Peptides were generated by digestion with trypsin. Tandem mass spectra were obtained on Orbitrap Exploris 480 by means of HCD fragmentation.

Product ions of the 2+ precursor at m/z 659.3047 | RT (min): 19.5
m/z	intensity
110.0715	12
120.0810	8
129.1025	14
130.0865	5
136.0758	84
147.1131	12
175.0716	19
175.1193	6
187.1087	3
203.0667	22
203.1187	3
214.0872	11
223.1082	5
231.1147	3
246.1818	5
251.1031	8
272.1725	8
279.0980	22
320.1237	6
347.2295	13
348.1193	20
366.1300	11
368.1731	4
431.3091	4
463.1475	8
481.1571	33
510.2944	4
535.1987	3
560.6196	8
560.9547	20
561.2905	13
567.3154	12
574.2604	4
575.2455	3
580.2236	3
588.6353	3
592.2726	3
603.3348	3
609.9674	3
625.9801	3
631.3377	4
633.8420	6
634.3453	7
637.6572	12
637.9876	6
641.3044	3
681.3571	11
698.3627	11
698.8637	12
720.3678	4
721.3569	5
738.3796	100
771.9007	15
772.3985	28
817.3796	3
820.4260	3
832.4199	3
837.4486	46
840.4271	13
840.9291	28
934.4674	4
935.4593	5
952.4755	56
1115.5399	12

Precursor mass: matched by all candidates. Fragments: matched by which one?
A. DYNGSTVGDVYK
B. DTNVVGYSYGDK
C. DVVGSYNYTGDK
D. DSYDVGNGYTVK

Option D. Matches among the b and y ions: 2 for A, 1 for B, 1 for C and 14 for D.

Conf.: secure
Fragment matches:
| m/z | ion |
|---|---|
| 129.1025 | y1-18 |
| 130.0865 | y1-17 |
| 136.0758 | imm Y |
| 147.1131 | y1 |
| 175.0716 | a2 |
| 203.0667 | b2 |
| 223.1082 | int. SY-28 |
| 246.1818 | y2 |
| 251.1031 | int. SY |
| 279.0980 | int. YD |
| 347.2295 | y3 |
| 348.1193 | b3-18 |
| 366.1300 | b3 |
| 463.1475 | b4-18 |
| 481.1571 | b4 |
| 510.2944 | y4 |
| 567.3154 | y5 |
| 580.2236 | b5 |
| 681.3571 | y6 |
| 720.3678 | y7-18 |
| 721.3569 | y7-17 |
| 738.3796 | y7 |
| 820.4260 | y8-17 |
| 837.4486 | y8 |
| 934.4674 | y9-18 |
| 952.4755 | y9 |
| 1115.5399 | y10 |